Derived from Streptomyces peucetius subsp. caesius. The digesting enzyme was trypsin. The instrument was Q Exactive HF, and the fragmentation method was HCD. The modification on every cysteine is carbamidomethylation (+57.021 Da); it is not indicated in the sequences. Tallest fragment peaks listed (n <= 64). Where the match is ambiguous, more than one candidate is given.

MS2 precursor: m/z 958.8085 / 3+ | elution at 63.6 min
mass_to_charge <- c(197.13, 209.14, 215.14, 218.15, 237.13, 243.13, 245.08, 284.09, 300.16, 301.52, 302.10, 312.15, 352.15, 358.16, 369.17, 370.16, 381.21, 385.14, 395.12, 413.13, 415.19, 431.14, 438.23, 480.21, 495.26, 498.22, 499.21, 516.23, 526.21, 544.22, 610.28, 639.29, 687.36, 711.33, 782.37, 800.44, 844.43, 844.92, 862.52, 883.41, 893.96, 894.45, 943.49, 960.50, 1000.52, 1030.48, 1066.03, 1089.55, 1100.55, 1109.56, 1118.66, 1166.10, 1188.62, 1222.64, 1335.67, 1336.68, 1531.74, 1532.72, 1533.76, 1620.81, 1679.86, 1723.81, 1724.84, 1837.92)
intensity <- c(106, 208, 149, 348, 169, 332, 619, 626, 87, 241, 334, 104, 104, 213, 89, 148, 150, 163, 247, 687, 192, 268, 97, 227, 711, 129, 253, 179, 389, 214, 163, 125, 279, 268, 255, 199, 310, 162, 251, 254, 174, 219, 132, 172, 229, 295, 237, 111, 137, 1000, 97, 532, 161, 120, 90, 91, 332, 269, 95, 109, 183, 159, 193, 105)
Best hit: EGDELLSMNVVRPGTFVFTATDGGYAK
Assignment confidence: very strong
Mods: none; Calculated mass: 2873.3906 Da; Intensity explained: 68%; Cleavages seen: 19 of 26; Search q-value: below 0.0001; Protein's organism: Streptomyces peucetius; Order taken from the database: E1-D3, P13-V17, A26-K27
Fragment assignments: 218.15 -> y2, 381.21 -> y3, 438.23 -> y4, 495.26 -> y5, 610.28 -> y6, 711.33 -> y7, 782.37 -> y8, 883.41 -> y9, 1030.48 -> y10, 1531.74 -> y15, 844.43 -> y16++, 893.96 -> y17++, 943.49 -> y18++, 1000.52 -> y19++, 1066.03 -> y20++, 1109.56 -> y21++, 1166.10 -> y22++, 1222.64 -> y23++, 302.10 -> b3, 431.14 -> b4, 544.22 -> b5, 1100.55 -> y21-H2O++, 1335.67 -> y25-H2O++, 284.09 -> b3-H2O, 413.13 -> b4-H2O, 526.21 -> b5-H2O, 639.29 -> b6-H2O, 516.23 -> a5, 215.14 -> internal-EL-CO, 243.13 -> internal-EL, 245.08 -> internal-DE, 358.16 -> internal-DEL, 415.19 -> internal-GDEL, 894.45 -> y17++ M+1